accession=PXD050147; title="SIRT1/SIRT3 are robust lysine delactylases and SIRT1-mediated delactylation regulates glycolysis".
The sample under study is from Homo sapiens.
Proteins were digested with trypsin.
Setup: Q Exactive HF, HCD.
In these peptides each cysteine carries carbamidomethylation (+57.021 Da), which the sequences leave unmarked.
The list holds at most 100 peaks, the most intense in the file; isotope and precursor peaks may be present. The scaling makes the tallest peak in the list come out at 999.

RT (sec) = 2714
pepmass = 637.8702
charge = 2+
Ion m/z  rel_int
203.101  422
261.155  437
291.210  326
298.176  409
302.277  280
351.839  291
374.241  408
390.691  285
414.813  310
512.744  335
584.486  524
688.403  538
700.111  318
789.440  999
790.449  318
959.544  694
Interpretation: TTIK[Acetyl]TGASVLNK [very strong, 99%]
Modified residues: acetylation on K4
Elemental formula: C55H99N15O19
Calculated mass: 1273.7242 Da
Precursor error: +1.3 ppm
Share of listed intensity explained: 61%
Bonds covered: 6 of 11
Species: Homo sapiens
Measured neutral mass: 1273.726 Da
Fragment assignments: 789.440 [y8] | 959.544 [y9] | 688.403 [y7] | 261.155 [y2] | 203.101 [b2] | 298.176 [b3-H2O] | 374.241 [y3] | 790.449 [y8 M+1]